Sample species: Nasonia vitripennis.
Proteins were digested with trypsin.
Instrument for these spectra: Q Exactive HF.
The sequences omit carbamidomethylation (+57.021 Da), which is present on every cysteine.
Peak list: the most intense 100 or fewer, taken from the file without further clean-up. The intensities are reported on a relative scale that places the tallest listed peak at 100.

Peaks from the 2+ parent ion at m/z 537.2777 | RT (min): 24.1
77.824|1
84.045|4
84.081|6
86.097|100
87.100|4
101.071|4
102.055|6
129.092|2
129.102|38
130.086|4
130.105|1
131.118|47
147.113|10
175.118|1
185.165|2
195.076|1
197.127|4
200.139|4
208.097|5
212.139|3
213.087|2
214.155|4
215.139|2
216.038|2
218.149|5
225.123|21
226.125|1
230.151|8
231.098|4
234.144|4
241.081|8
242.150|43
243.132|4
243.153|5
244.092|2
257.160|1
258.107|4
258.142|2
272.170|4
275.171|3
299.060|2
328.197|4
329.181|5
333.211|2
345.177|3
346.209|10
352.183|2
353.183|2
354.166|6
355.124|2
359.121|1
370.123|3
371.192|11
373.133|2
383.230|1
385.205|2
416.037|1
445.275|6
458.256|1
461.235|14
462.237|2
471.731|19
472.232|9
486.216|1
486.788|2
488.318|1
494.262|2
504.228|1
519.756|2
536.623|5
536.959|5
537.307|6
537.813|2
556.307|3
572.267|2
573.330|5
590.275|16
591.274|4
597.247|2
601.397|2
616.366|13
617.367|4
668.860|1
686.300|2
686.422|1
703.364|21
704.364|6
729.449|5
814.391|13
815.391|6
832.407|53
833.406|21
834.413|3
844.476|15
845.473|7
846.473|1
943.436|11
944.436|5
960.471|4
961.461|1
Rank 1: LQELEDQAK
Match confidence: confident
Lower-ranked matches: none found
Mods: none; Monoisotopic mass: 1072.5401 Da; Explained intensity: 71%; Bonds covered: 8 of 8; Precursor neutral mass: 1072.541 Da; Residues whose order the peaks leave open: none
Assignments:
- 86.097: immonium L/I
- 832.407: y7
- 242.150: b2
- 129.102: y1-H2O
- 225.123: b2-NH3
- 703.364: y6
- 833.406: y7 isotope
- 471.731: y8-H2O++
- 590.275: y5
- 461.235: y4
- 814.391: y7-H2O
- 943.436: y8-NH3
- 371.192: b3
- 147.113: y1
- 346.209: y3
- 472.232: y8-H2O++ isotope
- 84.081: immonium K-NH3
- 815.391: y7-H2O isotope
- 102.055: immonium E
- 704.364: y6 isotope
- 354.166: b3-NH3
- 944.436: y8-NH3 isotope
- 218.149: y2
- 329.181: y3-NH3
- 243.153: b2 isotope
- 84.045: immonium E-H2O
- 328.197: y3-H2O
- 87.100: immonium L/I isotope
- 258.107: int(QE)
- 243.132: int(EL)
- 591.274: y5 isotope
- 960.471: y8
- 130.086: y1-NH3
- 101.071: immonium Q
- 214.155: a2
- 200.139: y2-H2O
- 834.413: y7 2nd isotope
- 373.133: int(EDQ)
- 572.267: y5-H2O
- 244.092: int(DQ)
- 352.183: y6++
- 355.124: int(EDQ-H2O)
- 462.237: y4 isotope
- 215.139: int(EL-CO)
- 226.125: b2-NH3 isotope
- 130.105: y1-H2O isotope
- 486.216: int(LEDQ)